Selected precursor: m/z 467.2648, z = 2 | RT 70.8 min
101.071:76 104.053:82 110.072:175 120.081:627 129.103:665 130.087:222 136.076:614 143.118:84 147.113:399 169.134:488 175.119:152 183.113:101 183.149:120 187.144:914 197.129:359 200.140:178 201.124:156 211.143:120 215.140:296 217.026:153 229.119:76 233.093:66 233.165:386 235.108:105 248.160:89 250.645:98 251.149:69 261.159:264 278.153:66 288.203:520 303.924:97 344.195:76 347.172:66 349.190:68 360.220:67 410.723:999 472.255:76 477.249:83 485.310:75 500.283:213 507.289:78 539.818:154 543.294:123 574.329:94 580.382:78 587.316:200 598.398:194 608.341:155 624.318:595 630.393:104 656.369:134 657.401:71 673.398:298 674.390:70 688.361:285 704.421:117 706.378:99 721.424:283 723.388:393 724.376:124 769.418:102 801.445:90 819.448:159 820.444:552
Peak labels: [(147.11, "y(1)"), (278.15, "y(2)"), (349.19, "y(3)"), (477.25, "y(4)"), (624.32, "y(5)"), (723.39, "y(6)"), (820.44, "y(7)"), (410.72, "y(7)^2"), (211.14, "b(2)"), (129.10, "y(1)-18"), (130.09, "y(1)-17"), (183.15, "a(2)"), (344.20, "int PVF"), (347.17, "int FQA"), (472.26, "int PVFQ"), (543.29, "int PVFQA"), (101.07, "imm Q"), (104.05, "imm M"), (120.08, "imm F")]
Match: IPVFQAMK
Match confidence: confident
Other contenders: none
Cleavages seen: 7 of 7
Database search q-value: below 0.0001
From protein: Epiplakin (Eppk1, Q8R0W0)
Position in protein: 382-389
Order not fixed by the main ion series: none

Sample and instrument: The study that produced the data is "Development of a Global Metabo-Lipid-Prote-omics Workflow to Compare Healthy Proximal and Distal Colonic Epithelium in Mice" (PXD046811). Sample source (organism): Mus musculus. The sample: genotype: wild type; health: healthy. Digestion: trypsin. Instrument and fragmentation method: Q Exactive HF-X, HCD.